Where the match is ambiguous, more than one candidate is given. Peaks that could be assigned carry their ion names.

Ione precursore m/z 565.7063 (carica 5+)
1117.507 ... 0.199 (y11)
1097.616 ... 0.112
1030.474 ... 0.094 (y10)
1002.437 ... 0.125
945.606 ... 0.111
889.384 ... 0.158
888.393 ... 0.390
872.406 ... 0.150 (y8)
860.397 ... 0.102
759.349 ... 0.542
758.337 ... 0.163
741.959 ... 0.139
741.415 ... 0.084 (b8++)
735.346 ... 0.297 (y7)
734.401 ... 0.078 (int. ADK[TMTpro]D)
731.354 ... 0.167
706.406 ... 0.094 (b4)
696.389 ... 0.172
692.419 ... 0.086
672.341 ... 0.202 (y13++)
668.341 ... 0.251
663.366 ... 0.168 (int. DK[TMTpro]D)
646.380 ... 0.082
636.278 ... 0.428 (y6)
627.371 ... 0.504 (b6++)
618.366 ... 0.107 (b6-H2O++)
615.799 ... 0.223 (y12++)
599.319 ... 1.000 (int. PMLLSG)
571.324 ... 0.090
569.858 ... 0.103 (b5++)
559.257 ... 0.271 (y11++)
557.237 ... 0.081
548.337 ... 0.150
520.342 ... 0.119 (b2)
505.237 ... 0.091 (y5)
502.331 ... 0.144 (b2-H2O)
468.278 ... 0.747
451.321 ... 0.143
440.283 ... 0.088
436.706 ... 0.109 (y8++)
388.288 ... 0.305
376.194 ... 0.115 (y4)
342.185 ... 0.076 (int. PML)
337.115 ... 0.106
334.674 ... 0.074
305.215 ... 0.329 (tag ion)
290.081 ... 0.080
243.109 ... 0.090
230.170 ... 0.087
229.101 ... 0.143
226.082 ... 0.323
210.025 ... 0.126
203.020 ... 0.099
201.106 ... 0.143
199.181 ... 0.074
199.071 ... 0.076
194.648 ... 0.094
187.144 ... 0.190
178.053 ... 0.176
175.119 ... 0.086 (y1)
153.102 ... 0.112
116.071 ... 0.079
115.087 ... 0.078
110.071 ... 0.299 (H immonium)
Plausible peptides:
* K[TMTpro]SADK[TMTpro]DPMLLSGTHVMEGSGR - 0.80
* [TMTpro]-KSADK[TMTpro]DPMLLSGTHVMEGSGR - 0.20
Measured neutral mass: 2823.495 Da

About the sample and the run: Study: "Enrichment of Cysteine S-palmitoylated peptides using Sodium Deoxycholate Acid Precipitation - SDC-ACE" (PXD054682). Species in the dataset: Acyrthosiphon pisum and Mus musculus. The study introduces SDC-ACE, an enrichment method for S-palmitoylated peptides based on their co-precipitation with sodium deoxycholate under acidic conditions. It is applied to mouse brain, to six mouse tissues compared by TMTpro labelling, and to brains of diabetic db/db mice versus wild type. Sample conditions: material: tissue membrane protein fraction (pooled TMT mix of six tissues); tmt channels: kidney, heart, brain, liver, brown adipose tissue, white adipose tissue (2 replicates each), tissue mixture; extract: SDC-ACE enriched de-palmitoylated peptides; method: TMTpro labelling, high pH RP fractionation, Orbitrap Exploris 480, HCD; fraction: high pH fraction 05. Enzyme: trypsin. The data were collected using HCD fragmentation.